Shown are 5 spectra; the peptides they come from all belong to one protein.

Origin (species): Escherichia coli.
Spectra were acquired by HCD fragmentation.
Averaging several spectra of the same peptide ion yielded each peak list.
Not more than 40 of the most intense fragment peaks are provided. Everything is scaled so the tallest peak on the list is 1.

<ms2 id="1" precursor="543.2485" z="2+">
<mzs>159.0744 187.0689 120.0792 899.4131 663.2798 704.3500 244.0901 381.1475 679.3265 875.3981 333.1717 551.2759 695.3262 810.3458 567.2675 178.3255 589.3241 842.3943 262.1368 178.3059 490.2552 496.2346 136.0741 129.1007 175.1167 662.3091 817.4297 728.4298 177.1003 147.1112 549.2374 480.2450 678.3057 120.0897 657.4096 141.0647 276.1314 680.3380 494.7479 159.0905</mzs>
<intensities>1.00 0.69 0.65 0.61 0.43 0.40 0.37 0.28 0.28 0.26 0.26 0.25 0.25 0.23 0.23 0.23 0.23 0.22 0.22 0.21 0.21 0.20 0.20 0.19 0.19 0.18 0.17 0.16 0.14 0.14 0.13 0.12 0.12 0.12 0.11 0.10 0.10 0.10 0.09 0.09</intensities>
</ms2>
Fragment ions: y(1) = 147.1112, y(2) = 262.1368, y(3) = 333.1717, y(5) = 551.2759, y(6) = 679.3265, y(7) = 842.3943, y(8) = 899.4131, b(2) = 187.0689, b(3) = 244.0901, y(1)-18 = 129.1007, y(6)-17 = 662.3091, a(2) = 159.0744, imm F = 120.0792, y(6) 13C = 680.3380
ID: DAGF(+15.99)QAFADK
P(correct): 99%

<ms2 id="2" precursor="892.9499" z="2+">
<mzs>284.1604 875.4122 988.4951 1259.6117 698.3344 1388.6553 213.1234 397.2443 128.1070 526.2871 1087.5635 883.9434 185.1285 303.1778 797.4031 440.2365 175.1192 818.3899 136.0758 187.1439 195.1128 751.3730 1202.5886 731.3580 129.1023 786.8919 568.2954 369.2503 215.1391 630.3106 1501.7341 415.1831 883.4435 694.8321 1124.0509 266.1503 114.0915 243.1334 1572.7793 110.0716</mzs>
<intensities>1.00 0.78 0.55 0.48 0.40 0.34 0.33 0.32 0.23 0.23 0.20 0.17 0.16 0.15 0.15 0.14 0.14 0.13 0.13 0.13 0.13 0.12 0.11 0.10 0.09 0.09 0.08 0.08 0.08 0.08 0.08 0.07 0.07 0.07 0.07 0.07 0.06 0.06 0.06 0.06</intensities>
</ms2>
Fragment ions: y(1) = 175.1192, y(3) = 303.1778, y(4) = 440.2365, y(5) = 568.2954, y(6) = 731.3580, y(7) = 818.3899, y(8) = 875.4122, y(9) = 988.4951, y(10) = 1087.5635, y(11) = 1202.5886, y(12) = 1259.6117, y(12)(2+) = 630.3106, y(13) = 1388.6553, y(13)(2+) = 694.8321, y(14) = 1501.7341, y(14)(2+) = 751.3730, y(15) = 1572.7793, y(15)(2+) = 786.8919, b(2) = 213.1234, b(3) = 284.1604, b(4) = 397.2443, b(5) = 526.2871, b(7) = 698.3344, b(8) = 797.4031, b(2)-18 = 195.1128, b(3)-18 = 266.1503, a(1) = 114.0915, a(2) = 185.1285, a(4) = 369.2503, precursor-18(2+) = 883.9434, int. LE-28 = 215.1391, int. LE = 243.1334, int. LEGD = 415.1831, imm H = 110.0716, imm Y = 136.0758
ID: (+42.01)-VAALEGDVLGSYQHGAR
P(correct): 99%

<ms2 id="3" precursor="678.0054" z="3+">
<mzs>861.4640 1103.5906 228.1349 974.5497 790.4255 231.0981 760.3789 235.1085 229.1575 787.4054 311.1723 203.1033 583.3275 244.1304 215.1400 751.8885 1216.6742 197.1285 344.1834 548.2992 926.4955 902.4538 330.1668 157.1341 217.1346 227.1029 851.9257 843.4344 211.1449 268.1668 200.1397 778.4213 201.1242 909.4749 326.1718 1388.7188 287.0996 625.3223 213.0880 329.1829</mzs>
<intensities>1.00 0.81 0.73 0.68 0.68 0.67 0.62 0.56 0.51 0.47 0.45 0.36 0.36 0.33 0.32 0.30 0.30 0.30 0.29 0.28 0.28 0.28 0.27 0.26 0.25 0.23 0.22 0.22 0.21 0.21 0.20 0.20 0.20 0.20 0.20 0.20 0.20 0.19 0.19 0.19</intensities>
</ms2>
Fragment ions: y(4) = 548.2992, y(6) = 790.4255, y(7) = 861.4640, y(8) = 974.5497, y(9) = 1103.5906, y(10) = 1216.6742, y(12) = 1388.7188, y(13)(2+) = 751.8885, y(14)(2+) = 787.4054, y(5)-18(2+) = 330.1668, b(3)-18 = 268.1668, a(2) = 157.1341, int. LT-18 = 197.1285, int. LT = 215.1400, int. NGD = 287.0996
ID: ALTE(+43.99)ANGDIELAIENMRK
P(correct): 99%

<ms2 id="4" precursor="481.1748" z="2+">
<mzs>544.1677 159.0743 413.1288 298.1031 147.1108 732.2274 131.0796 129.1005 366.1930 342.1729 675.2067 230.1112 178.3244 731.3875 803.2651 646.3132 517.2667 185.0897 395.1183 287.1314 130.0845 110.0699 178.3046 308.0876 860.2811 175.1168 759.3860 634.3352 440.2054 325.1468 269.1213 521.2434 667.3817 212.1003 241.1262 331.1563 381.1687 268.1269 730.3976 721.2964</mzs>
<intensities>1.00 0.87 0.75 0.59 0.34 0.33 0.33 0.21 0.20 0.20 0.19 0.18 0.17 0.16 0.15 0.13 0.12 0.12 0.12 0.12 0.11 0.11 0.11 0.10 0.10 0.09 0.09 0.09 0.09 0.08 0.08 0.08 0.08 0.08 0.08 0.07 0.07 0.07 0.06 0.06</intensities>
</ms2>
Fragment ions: y(1) = 147.1108, y(2) = 298.1031, y(3) = 413.1288, y(4) = 544.1677, y(5) = 675.2067, y(6) = 732.2274, y(7) = 803.2651, y(8) = 860.2811, b(2) = 159.0743, b(3) = 230.1112, b(4) = 287.1314, y(1)-18 = 129.1005, y(1)-17 = 130.0845, y(3)-18 = 395.1183, b(3)-18 = 212.1003, b(4)-18 = 269.1213, a(2) = 131.0796
ID: TGAGMMDC(+47.98)K
P(correct): 99%

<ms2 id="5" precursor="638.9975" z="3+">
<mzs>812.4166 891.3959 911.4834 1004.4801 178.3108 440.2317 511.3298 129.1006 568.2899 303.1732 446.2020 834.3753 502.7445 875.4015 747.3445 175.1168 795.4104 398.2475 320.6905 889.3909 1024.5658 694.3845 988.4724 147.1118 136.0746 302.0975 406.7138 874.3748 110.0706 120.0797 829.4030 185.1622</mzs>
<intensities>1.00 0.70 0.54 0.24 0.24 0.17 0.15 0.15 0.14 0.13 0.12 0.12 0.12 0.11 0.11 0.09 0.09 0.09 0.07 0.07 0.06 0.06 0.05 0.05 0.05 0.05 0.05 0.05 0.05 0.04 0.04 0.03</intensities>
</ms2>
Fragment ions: y(1) = 175.1168, y(3) = 303.1732, y(4) = 440.2317, y(5) = 568.2899, y(6) = 747.3445, y(7) = 834.3753, y(8) = 891.3959, y(8)(2+) = 446.2020, y(9) = 1004.4801, y(9)(2+) = 502.7445, b(4) = 398.2475, b(5) = 511.3298, b(6)(2+) = 320.6905, b(8) = 812.4166, b(8)(2+) = 406.7138, b(9) = 911.4834, b(10) = 1024.5658, y(8)-17 = 874.3748, b(2)-17(2+) = 120.0797, int. EGD = 302.0975, imm H = 110.0706, imm Y = 136.0746
ID: RVAALEGDVLGSY(+15.99)QHGAR
P(correct): 99%

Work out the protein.
Elongation factor Ts (tsf, P0A6P1).

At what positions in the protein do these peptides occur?
TGAGMMDCK (16-24), ALTEANGDIELAIENMRK (26-43), DAGFQAFADK (86-95), RVAALEGDVLGSYQHGAR (134-151), VAALEGDVLGSYQHGAR (135-151).

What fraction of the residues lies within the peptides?
55 of 283 amino acid residues (19%).